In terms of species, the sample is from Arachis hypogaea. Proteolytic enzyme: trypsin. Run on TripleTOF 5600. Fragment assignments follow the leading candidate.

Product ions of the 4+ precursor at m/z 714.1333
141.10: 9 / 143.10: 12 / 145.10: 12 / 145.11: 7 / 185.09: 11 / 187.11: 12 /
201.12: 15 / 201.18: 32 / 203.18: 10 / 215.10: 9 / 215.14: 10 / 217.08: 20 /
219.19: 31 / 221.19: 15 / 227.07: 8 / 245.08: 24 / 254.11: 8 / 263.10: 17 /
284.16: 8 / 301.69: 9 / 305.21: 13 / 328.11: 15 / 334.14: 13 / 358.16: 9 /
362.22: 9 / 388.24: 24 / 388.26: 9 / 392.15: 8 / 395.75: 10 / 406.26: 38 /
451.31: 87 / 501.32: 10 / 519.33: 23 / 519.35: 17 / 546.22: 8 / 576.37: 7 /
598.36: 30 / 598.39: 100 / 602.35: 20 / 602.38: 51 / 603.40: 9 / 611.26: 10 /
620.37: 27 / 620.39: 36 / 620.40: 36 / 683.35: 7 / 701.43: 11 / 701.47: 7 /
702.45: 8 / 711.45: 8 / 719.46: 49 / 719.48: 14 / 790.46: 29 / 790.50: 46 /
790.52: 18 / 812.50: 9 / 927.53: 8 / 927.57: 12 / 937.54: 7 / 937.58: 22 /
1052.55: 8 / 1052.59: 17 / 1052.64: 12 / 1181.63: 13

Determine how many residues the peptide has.
Length: 20 residues.

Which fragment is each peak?
| m/z | ion |
|---|---|
| 187.11 | internal-DV-CO |
| 201.12 | internal-TV |
| 215.10 | internal-DV |
| 215.14 | internal-IT |
| 217.08 | internal-DT |
| 263.10 | internal-FD |
| 305.21 | cleaved tag |
| 334.14 | internal-AFD |
| 358.16 | internal-LED |
| 406.26 | b1 |
| 451.31 | y1 |
| 501.32 | b2-H2O |
| 519.35 | b2 |
| 598.39 | y2 |
| 602.38 | b3-H2O |
| 620.39 | b3 |
| 701.43 | b4-H2O |
| 719.46 | b4 |
| 790.50 | b5 |
| 812.50 | y4 |
| 927.53 | y5 |
| 937.58 | b6 |
| 1052.59 | b7 |
| 1181.63 | b8 |

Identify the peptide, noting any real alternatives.
#1 (itraq8)-TITVAFDETTSLEDVDTLFK(itraq8) | confident, 99%